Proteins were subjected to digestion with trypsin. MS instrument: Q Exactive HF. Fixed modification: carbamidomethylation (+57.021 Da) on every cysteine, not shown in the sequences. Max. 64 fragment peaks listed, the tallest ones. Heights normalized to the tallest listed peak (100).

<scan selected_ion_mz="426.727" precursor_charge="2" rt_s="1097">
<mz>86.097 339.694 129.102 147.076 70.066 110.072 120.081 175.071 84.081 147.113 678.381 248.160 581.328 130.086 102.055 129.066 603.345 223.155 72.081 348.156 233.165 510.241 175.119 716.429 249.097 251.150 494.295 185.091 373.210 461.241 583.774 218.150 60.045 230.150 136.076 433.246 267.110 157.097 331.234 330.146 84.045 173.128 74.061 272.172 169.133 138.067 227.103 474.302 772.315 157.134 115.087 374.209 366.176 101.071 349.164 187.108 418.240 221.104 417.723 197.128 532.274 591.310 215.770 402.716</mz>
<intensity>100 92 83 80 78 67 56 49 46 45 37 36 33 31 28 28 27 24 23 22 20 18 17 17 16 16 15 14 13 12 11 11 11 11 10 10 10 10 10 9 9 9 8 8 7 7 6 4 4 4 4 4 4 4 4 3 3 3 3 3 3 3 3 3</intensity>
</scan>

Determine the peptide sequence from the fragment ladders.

The uncharged mass of the precursor at m/z 426.727 (2+) is 851.439 Da.

For the y series, read from the C-terminus and start from water plus a proton (19.018):
y1 147.113: +128.095 = K
y2 218.150: +71.037 = A
y3 331.234: +113.084 = L/I
y4 494.295: +163.061 = Y
y5 581.328: +87.033 = S
y6 678.381: +97.053 = P
Gap from the last y ion to MH+: 174.07 = perhaps S + S

These singly charged ions give only part of the sequence: (174.07 Da)PSYLAK. L is written for L/I.

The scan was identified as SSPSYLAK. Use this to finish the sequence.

Gap 174.07 -> SS (174.064)
Whole peptide: calculated 851.439 Da, measured 851.439.

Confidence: 0.99
Peak labels:
y1: 147.113
y2: 218.150
y3: 331.234
y4: 494.295
y5: 581.328
y6: 678.381
y6²⁺: 339.694
b2: 175.071
y1-H2O: 129.102
y1-NH3: 130.086
y7-H2O²⁺: 374.209
a1: 60.045
a2: 147.076
prec-H2O²⁺: 417.723
internal-SP-CO: 157.097
internal-SP: 185.091
internal-PSY-H2O: 330.146
internal-PSY: 348.156
internal-PSYL: 461.241
internal-PSYLA: 532.274
immonium P: 70.066
immonium K-NH3: 84.081
immonium L/I: 86.097
immonium Y: 136.076